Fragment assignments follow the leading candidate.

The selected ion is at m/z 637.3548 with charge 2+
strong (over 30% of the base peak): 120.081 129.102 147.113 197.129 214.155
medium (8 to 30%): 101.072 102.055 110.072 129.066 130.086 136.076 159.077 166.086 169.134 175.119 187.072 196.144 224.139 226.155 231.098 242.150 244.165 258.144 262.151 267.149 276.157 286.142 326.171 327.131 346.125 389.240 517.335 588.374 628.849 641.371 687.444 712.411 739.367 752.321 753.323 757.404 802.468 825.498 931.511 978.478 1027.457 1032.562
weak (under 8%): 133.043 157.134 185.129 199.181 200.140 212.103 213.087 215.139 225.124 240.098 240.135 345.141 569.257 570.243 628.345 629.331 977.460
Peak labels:
147.113,y1 +K
276.157,y2 +E
389.240,y3 +L
517.335,y4 +K
588.374,y5 +A
687.444,y6 +V
802.468,y7 +D
931.511,y8 +E
1032.562,y9 +T
242.150,b2 +QL
129.102,y1-18
130.086,y1-17
258.144,y2-18
224.139,b2-18
225.124,b2-17
326.171,b3-17
569.257,b5-18
570.243,b5-17
739.367,b7-18
101.072,a1
214.155,a2
628.345,precursor-18^2
628.849,precursor-17^2
286.142,int DVA
346.125,int TED
102.055,E immonium
Top hit: QLTEDVAKLEK
Confidence in the match: 0.99
Monoisotopic mass: 1272.6925 Da; Precursor mass error: +2.0 ppm; Intensity explained: 48%; Protein match: Deubiquitinase OTUD6B (OTUD6B, Q8N6M0)

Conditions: Sample source (organism): Homo sapiens. Recorded for this sample: material: cell line; strain: OVCAR5. The digestion used trypsin. Acquired with HCD fragmentation.